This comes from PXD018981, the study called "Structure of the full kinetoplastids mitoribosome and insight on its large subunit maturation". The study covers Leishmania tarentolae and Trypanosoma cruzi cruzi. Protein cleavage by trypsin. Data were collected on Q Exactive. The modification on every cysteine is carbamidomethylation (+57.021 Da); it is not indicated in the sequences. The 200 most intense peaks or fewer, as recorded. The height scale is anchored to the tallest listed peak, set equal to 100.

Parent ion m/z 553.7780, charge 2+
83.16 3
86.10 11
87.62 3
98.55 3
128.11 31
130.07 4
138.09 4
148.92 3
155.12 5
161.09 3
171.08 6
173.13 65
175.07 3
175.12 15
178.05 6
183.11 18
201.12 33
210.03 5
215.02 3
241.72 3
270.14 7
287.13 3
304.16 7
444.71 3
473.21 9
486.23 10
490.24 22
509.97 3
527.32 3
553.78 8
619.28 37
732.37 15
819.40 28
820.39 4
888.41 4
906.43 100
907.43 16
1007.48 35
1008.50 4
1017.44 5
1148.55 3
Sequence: VTSSIEWER
Probability correct: 99%
Mods: none | Molecular formula: C48H75N13O17 | Explained intensity: 79% | Bonds covered: 8 of 8 | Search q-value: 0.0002 | Observed mass: 1105.541 Da | Residues whose order the peaks leave open: none
Fragment ions:
175.12	y1
304.16	y2
490.24	y3
619.28	y4
732.37	y5
819.40	y6
906.43	y7
1007.48	y8
201.12	b2
287.13	y2-NH3
473.21	y3-NH3
888.41	y7-H2O
444.71	y7-H2O^2+
183.11	b2-H2O
270.14	b3-H2O
173.13	a2
553.78	parent^2+
175.07	int. SS
86.10	immonium L/I
907.43	y7 iso1